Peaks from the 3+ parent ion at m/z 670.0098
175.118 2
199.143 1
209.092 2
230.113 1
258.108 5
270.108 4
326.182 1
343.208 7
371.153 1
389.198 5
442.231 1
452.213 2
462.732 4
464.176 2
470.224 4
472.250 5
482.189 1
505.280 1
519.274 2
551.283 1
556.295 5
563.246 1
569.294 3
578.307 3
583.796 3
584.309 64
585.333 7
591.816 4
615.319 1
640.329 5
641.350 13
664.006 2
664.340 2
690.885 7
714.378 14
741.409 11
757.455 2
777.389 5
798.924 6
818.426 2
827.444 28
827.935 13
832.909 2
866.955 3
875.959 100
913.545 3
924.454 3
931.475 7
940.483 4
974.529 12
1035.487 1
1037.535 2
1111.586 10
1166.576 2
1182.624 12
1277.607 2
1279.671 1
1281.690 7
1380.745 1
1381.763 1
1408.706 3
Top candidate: GAEPGDTVVAHFIEIEPAR
Conf.: 99%
Modifications: none | Molecular formula: C89H138N24O29 | Calculated monoisotopic mass: 2007.0062 Da | Explained intensity: 76% | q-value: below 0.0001 | Protein's organism: Ferrimicrobium acidiphilum | Observed mass: 2007.008 Da | Order not shown by the fragments: G1-A2, P4-G5, F12-I13, P17-A18
Peak annotations:
m/z 175.12: y1+
m/z 199.14: int. VV
m/z 230.11: a3+
m/z 258.11: b3+
m/z 270.11: int. PGD
m/z 326.18: y3-NH3+
m/z 343.21: y3+
m/z 371.15: int. PGDT
m/z 470.22: int. PGDTV
m/z 472.25: y4+
m/z 556.30: y9++
m/z 569.29: int. PGDTVV
m/z 584.31: y16+++
m/z 585.33: y5+
m/z 591.82: y10++
m/z 641.35: y11++
m/z 664.01: p-H2O+++
m/z 664.34: p-NH3+++
m/z 690.89: y12++
m/z 714.38: y6+
m/z 741.41: y13++
m/z 798.92: y14++
m/z 818.43: y15-H2O++
m/z 866.96: y16-H2O++
m/z 875.96: y16++
m/z 931.48: y17-H2O++
m/z 940.48: y17++
m/z 974.53: y8+
m/z 1111.59: y9+
m/z 1182.62: y10+
m/z 1281.69: y11+

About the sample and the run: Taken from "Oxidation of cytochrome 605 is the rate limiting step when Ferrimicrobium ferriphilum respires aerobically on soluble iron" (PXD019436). The sample material stems from Ferrimicrobium acidiphilum DSM 19497. Recorded for this sample: strain: DSM 19497; material: cells. Digest: trypsin. Spectra from Orbitrap Fusion, fragmentation method HCD.